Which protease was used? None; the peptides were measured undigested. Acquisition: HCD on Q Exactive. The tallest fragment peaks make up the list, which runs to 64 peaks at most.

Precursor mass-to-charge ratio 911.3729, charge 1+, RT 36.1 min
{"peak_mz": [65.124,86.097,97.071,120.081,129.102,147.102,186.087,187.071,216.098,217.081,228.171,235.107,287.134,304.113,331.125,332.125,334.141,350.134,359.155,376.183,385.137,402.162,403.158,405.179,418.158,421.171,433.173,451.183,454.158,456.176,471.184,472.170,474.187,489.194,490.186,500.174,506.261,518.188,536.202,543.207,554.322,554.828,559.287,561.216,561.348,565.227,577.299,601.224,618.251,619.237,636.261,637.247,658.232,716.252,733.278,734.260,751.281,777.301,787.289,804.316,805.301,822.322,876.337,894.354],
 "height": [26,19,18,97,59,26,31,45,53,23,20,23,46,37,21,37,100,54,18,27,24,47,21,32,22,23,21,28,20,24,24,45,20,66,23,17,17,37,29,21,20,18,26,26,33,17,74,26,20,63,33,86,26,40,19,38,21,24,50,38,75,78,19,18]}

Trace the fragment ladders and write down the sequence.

Precursor (1+) at m/z 911.3729: neutral mass 910.366 Da.

From a start of one proton (1.007), the b ions read from the N-terminal end:
b? 187.071: +186.064 = a gap consistent with W, or A + D, or E + G
b? 334.141: +147.070 = F
b? 421.171: +87.030 = S
b? 536.202: +115.031 = D
b? 637.247: +101.045 = T
b? 751.281: +114.034 = N
b? 822.322: +71.041 = A
Spacing between the final b ion and MH+ minus water: 71.04 = A

What the steps support is [186.064]FSDTNAA; they leave the rest open.

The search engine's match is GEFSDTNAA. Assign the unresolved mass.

The gap of 186.064 is GE, calculated 186.064.
Its calculated mass is 910.367 Da, and the precursor gives 910.366.

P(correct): 0.99
Fragment assignments: 376.183 = y(4), 187.071 = b(2), 334.141 = b(3), 421.171 = b(4), 536.202 = b(5), 637.247 = b(6), 751.281 = b(7), 822.322 = b(8), 359.155 = y(4)-NH3, 474.187 = y(5)-NH3, 561.216 = y(6)-NH3, 403.158 = b(4)-H2O, 518.188 = b(5)-H2O, 619.237 = b(6)-H2O, 733.278 = b(7)-H2O, 734.260 = b(7)-NH3, 804.316 = b(8)-H2O, 805.301 = b(8)-NH3, 894.354 = precursor-NH3, 287.134 = internal-TNA, 304.113 = internal-SDT, 331.125 = internal-DTN, 332.125 = internal-FSD-H2O, 350.134 = internal-FSD, 402.162 = internal-DTNA, 418.158 = internal-SDTN, 451.183 = internal-FSDT, 120.081 = immonium F